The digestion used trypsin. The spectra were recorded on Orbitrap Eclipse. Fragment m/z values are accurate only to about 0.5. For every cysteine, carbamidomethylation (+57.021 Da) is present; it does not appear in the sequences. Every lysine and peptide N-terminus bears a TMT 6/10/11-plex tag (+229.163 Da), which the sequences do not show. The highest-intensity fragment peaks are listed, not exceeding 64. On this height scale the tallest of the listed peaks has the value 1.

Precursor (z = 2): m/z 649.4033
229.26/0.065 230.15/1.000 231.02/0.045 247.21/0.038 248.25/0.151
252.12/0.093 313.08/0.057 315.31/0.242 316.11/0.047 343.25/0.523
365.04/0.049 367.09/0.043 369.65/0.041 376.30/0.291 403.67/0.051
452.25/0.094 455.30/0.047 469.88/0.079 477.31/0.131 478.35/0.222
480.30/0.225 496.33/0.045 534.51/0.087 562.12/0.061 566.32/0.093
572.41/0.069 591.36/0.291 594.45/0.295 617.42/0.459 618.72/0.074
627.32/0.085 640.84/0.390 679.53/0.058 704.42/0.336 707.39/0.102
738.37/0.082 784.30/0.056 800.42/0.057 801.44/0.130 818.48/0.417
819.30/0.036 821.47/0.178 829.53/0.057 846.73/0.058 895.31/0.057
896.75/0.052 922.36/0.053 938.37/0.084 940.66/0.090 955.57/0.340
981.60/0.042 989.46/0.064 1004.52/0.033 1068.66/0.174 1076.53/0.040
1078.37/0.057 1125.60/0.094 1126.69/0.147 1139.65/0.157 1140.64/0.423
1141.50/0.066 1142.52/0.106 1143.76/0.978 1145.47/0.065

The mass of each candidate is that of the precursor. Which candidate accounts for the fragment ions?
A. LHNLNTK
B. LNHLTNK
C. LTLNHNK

Answer: A

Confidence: 99%
Assignments: 376.30 y1; 477.31 y2; 591.36 y3; 704.42 y4; 818.48 y5; 955.57 y6; 478.35 y6^2; 343.25 b1; 480.30 b2; 594.45 b3; 707.39 b4; 821.47 b5; 800.42 y5-H2O; 801.44 y5-NH3; 315.31 a1; 452.25 a2; 566.32 a3; 679.53 a4; 640.84 parent-H2O^2; 819.30 y5+i